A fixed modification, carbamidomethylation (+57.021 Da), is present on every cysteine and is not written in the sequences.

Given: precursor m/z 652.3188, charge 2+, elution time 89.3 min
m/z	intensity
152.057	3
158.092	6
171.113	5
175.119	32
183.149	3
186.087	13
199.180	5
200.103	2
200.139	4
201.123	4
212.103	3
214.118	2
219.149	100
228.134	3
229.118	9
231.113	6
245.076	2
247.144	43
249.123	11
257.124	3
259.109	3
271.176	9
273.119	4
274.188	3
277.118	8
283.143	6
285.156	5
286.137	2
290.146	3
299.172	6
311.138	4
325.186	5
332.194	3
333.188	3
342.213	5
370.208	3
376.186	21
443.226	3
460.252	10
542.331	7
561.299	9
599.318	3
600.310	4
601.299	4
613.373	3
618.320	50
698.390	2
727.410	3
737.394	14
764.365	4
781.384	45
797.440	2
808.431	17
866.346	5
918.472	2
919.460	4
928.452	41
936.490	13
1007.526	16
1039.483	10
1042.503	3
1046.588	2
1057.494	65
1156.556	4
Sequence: FVEFYGTGLDR - 99%
Modifications: none
Calculated monoisotopic mass: 1302.6245 Da
Mass error: -1.1 ppm
Matched intensity: 73%
Cleavages seen: 9 of 10
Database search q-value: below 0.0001
Protein: Aconitate hydratase (acnA, Q5LR20)
Position in protein: 291-301
Taxon: Ruegeria pomeroyi
Precursor neutral mass: 1302.623 Da
Order not shown by the fragments: G8-L9
Assigned peaks:
175.119	y1
290.146	y2
460.252	y4
561.299	y5
618.320	y6
781.384	y7
928.452	y8
1057.494	y9
1156.556	y10
247.144	b2
376.186	b3
158.092	y1-17
273.119	y2-17
443.226	y4-17
600.310	y6-18
601.299	y6-17
1039.483	y9-18
219.149	a2
171.113	internal GL
201.123	internal VE-28
229.118	internal VE
249.123	internal EF-28
259.109	internal EF-18
277.118	internal EF
283.143	internal FY-28
286.137	internal GLD
311.138	internal FY

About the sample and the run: The study covers Alteromonas macleodii and Ruegeria pomeroyi DSS-3. Conditions of this sample: strain: DSS-3; material: cells; medium: glucose + acetate. The peptides result from digestion with trypsin. The instrument in this experiment was Orbitrap Fusion.